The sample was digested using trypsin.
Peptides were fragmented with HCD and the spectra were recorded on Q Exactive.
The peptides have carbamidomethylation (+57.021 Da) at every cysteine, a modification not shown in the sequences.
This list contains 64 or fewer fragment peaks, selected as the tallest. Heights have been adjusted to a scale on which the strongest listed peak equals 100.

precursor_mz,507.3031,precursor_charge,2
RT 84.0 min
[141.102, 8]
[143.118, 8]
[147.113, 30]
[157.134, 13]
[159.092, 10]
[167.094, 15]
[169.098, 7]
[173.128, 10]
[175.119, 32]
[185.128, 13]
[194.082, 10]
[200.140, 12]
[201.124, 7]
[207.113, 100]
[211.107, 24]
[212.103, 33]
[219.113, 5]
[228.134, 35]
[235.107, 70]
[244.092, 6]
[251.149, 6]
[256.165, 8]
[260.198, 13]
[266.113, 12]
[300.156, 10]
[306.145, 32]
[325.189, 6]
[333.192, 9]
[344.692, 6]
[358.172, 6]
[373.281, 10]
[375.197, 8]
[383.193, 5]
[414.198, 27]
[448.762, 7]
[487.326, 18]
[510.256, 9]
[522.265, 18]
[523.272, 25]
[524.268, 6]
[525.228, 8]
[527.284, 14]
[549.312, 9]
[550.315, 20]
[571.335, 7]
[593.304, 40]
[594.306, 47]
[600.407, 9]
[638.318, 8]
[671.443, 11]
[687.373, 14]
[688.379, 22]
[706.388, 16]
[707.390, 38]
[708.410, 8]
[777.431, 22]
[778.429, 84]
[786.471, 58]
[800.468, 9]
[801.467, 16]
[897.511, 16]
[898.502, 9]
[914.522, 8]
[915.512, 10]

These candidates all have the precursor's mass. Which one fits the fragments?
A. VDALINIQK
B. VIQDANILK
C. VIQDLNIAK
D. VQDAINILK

(D)

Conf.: 99%
Fragment annotation: 147.113 (y1), 260.198 (y2), 373.281 (y3), 487.326 (y4), 600.407 (y5), 671.443 (y6), 786.471 (y7), 914.522 (y8), 228.134 (b2), 414.198 (b4), 527.284 (b5), 897.511 (y8-NH3), 448.762 (y8-H2O²⁺), 211.107 (b2-NH3), 510.256 (b5-NH3), 200.140 (a2), 300.156 (int DAI)
Further peaks fit a co-eluting peptide: AYALAFAER/2 at m/z 506.27, with 175.119 (y1), 235.107 (b2), 306.145 (b3), 375.197 (y3), 522.265 (y4), 593.304 (y5), 706.388 (y6)